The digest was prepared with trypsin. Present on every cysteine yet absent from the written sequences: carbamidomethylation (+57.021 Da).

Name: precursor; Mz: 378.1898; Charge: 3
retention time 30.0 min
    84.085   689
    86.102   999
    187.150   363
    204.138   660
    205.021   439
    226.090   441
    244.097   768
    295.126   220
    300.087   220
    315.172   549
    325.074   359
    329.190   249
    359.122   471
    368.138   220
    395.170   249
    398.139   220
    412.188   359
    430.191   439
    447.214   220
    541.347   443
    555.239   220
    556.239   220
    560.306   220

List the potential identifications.
  NEDITINEGK, confident, 99%

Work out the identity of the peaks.
244.097: b2+
204.138: y2+
315.172: y3-H2O+
359.122: b3+
430.191: y4-NH3+
447.214: y4+
555.239: b5-H2O+
556.239: b5-NH3+
560.306: y5+

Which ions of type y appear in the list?
y2, y4 and y5.

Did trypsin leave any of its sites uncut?
None present.

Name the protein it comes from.
Urease subunit alpha (ureA, P14916, Helicobacter pylori), residues 115 to 124.

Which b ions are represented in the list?
b2 and b3.